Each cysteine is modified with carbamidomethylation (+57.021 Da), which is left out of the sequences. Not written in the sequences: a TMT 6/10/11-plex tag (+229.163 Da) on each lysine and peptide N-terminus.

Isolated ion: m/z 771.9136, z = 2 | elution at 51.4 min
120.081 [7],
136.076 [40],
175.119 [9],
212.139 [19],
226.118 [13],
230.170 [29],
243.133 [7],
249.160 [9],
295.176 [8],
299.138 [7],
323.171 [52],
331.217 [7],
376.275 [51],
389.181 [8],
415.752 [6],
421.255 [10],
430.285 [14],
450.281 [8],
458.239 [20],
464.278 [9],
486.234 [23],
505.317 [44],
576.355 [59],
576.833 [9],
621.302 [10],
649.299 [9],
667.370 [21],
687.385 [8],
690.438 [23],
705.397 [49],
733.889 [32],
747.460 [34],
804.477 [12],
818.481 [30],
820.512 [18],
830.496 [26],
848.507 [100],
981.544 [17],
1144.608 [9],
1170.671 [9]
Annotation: 175.12 = y1 +R; 421.26 = y3 +FV; 120.08 = imm F; 230.17 = cleaved tag
Top hit: FTFPEGVDFVR
P(correct): 60%
Runners-up: none found
Precursor neutral mass: 1541.813 Da
Probably co-isolated: TVFLGTPPQYYLEAEK [z=3] - 376.28 = y1; 430.29 = b2; 505.32 = y2; 576.36 = y3; 690.44 = b4; 705.40 = y4; 747.46 = b5; 818.48 = y5; 848.51 = b6; 981.54 = y6; 1144.61 = y7; 1170.67 = b9

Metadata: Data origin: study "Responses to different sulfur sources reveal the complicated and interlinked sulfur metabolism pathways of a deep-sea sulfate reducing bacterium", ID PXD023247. The sample was taken from Oceanidesulfovibrio marinus. Sample conditions: run type: fraction series; strain: CS1; material: cells. Enzyme used for proteolysis: trypsin. Acquisition details: instrument Q Exactive Plus, fragmentation HCD.